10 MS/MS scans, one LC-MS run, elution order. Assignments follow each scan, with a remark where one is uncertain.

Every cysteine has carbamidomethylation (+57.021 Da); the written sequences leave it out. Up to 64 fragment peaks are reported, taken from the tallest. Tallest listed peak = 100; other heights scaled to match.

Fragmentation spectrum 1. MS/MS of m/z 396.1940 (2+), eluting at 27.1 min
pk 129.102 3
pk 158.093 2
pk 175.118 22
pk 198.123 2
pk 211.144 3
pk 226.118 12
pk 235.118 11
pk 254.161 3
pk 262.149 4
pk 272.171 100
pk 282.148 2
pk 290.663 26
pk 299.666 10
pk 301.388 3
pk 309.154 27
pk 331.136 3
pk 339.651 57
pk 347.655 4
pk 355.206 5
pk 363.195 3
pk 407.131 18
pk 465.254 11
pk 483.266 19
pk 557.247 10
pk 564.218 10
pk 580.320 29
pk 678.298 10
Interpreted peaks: 175.118 -> y1 +R | 272.171 -> y2 +P | 678.298 -> y6 | 339.651 -> y6^2 | 211.144 -> b2 +LP | 158.093 -> y1-NH3 | 254.161 -> y2-H2O | 483.266 -> y5-H3PO4 | 564.218 -> y5-NH3 | 580.320 -> y6-H3PO4 | 290.663 -> y6-H3PO4^2 | 331.136 -> y6-NH3^2 | 407.131 -> int. PAAS(+79.97)
Shortlist:
#1 LPAAS(+79.97)PR [75%]
#2 something else [25%]

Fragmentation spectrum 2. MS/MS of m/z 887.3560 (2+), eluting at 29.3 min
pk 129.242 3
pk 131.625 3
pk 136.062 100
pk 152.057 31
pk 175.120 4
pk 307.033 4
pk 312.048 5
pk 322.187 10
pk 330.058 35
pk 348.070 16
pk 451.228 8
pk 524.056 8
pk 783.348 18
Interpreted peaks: 175.120 -> y1 +R | 322.187 -> y2 +F | 451.228 -> y3 +E | 783.348 -> y6 +TCA
Shortlist:
#1 SSGQSNNNSDTCAEFR [90%]
Modified residues: only the fixed ones; Share of listed intensity explained: 17%; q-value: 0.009; Organism: Homo sapiens

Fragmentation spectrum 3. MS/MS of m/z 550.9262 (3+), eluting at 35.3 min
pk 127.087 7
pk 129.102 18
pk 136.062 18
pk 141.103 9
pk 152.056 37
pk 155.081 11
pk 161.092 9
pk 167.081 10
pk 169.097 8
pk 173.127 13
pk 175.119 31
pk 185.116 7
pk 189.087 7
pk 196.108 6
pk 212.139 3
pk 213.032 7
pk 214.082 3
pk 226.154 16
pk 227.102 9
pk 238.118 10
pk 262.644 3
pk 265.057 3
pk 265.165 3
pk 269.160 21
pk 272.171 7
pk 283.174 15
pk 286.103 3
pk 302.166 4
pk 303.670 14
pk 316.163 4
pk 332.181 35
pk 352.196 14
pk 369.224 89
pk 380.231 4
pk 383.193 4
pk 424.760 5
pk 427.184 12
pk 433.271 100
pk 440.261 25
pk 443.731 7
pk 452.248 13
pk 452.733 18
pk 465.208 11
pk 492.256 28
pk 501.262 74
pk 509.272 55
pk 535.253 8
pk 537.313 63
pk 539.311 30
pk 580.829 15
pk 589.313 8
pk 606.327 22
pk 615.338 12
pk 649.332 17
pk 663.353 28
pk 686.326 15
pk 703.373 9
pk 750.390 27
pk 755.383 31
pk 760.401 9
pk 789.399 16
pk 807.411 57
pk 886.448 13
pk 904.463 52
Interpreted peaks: none
Shortlist: no confident match

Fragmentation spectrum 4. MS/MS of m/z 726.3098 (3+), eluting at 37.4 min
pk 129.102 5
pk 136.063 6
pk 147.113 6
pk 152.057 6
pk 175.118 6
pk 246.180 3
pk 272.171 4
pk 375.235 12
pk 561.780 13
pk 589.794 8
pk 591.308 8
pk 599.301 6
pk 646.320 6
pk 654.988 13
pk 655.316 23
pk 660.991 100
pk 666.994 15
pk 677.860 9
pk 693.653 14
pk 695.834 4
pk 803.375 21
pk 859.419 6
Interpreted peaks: 175.118 -> y1 +R | 375.235 -> y3 +LS | 591.308 -> y5 +TD | 561.780 -> y9^2 | 693.653 -> prec-H3PO4^3
Shortlist:
#1 NAHS(+79.97)RLES(+79.97)YRPDTDLSR [75%]
#2 NAHSRLES(+79.97)Y(+79.97)RPDTDLSR [5%]
#3 NAHS(+79.97)RLESY(+79.97)RPDTDLSR [5%]
Same sequence; the site is what is uncertain.
Organism: Homo sapiens

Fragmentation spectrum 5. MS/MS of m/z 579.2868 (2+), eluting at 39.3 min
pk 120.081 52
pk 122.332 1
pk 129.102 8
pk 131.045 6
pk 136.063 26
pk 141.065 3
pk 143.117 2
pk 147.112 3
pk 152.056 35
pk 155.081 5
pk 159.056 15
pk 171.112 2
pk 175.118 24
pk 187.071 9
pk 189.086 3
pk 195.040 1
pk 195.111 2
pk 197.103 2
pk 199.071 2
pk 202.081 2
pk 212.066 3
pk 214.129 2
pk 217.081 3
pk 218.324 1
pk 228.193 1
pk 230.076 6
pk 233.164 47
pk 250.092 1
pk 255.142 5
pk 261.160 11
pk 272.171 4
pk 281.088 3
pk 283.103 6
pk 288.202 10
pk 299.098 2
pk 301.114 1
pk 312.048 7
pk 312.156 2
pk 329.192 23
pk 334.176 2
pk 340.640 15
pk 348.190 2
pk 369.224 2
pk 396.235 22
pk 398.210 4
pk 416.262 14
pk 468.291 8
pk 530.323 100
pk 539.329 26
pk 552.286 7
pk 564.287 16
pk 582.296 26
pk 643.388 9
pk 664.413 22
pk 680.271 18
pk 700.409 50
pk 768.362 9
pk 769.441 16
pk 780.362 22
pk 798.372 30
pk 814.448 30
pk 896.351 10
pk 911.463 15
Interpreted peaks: none
Shortlist: no confident match

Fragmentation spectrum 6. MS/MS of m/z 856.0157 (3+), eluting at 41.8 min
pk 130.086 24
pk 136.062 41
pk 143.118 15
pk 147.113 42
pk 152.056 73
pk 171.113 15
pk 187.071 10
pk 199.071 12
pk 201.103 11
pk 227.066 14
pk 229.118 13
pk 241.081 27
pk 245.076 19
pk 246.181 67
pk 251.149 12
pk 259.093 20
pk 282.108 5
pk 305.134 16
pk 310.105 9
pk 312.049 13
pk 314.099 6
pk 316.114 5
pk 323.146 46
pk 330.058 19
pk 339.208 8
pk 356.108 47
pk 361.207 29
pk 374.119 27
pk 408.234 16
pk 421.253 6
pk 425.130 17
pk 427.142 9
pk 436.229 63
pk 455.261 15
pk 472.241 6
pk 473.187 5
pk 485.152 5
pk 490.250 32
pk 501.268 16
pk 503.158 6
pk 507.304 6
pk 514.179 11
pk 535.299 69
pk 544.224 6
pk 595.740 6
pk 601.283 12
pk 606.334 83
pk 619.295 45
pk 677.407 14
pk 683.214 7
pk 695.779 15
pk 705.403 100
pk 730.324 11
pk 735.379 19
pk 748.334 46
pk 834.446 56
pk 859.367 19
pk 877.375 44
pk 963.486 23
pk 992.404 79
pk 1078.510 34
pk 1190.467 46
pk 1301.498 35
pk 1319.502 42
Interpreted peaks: none
Shortlist: unassigned

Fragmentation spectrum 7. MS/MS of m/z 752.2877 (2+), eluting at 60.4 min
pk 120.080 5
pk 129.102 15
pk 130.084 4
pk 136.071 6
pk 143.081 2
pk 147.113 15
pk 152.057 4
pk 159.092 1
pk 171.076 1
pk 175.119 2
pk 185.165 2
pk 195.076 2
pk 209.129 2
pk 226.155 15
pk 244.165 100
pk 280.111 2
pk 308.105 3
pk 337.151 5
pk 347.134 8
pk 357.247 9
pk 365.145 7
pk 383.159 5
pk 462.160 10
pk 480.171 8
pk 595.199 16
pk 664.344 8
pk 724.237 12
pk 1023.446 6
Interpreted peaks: 147.113 -> y1 +K | 244.165 -> y2 +P | 357.247 -> y3 +I | 664.344 -> y5 +CF | 1023.446 -> y8 +DDE | 129.102 -> y1-H2O | 130.084 -> y1-NH3 | 226.155 -> y2-H2O | 195.076 -> b2-H3PO4 | 383.159 -> b4-H3PO4 | 280.111 -> int. CF-CO | 308.105 -> int. CF | 120.080 -> imm(F)
Shortlist:
#1 (-17.03)-QT(+79.97)STDDECFIPK [40%]
#2 (-17.03)-QTS(+79.97)TDDECFIPK [30%]
#3 (-17.03)-QTST(+79.97)DDECFIPK [20%]
Same sequence; the site is what is uncertain.
Organism: Homo sapiens

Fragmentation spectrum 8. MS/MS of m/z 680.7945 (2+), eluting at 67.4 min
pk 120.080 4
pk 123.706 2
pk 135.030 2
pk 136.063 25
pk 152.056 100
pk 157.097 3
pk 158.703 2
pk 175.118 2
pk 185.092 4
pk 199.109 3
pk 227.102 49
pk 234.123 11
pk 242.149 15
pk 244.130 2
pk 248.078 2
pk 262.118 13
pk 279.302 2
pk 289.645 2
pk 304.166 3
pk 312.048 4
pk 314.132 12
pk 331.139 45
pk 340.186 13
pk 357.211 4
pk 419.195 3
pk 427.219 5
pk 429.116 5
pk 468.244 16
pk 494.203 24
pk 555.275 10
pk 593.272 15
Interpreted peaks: 244.130 -> y2 +QP | 357.211 -> y3 +L | 262.118 -> b2 +NF | 429.116 -> b3 +S(+79.97) | 227.102 -> y2-NH3 | 340.186 -> y3-NH3 | 468.244 -> y4-H2O | 331.139 -> b3-H3PO4 | 494.203 -> b4-H3PO4 | 593.272 -> b5-H3PO4 | 234.123 -> a2 | 157.097 -> int. SP-CO | 185.092 -> int. SP | 242.149 -> int. LQ | 314.132 -> int. SPE | 427.219 -> int. SPEL | 120.080 -> imm(F)
Shortlist:
#1 NFS(+79.97)YVSPELQP [90%]
Modified residues: phosphorylation on S3; Share of listed intensity explained: 60%; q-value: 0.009; Organism: Homo sapiens

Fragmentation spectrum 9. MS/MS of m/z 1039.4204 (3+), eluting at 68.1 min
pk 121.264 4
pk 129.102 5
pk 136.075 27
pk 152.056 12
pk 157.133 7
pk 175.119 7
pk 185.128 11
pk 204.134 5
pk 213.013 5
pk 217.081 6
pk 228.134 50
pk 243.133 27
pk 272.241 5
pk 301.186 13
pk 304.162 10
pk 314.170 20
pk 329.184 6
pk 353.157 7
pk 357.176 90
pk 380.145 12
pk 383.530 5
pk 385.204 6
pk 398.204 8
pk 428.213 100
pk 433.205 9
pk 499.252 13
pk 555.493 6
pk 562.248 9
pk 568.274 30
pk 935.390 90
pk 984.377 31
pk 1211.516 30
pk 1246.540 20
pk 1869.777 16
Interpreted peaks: none
Shortlist: unassigned

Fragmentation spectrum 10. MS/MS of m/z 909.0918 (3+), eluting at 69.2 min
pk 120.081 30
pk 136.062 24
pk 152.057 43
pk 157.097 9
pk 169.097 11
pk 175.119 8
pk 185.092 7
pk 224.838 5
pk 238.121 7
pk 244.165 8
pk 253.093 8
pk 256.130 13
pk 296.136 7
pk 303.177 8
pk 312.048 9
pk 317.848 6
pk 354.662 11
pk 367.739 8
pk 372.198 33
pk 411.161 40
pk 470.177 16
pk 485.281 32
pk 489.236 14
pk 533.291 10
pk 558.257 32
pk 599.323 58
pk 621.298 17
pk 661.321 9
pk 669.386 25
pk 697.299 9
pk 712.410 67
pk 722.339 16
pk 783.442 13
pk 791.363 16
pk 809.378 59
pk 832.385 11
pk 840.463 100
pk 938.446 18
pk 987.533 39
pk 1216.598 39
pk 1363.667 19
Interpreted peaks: none
Shortlist: none found

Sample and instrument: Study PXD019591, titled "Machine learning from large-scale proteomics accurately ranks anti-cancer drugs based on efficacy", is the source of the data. The sample analysed here came from Homo sapiens. Sample details: material: cancer cell line. The digesting enzyme was trypsin. Note that the instrument was Q Exactive Plus.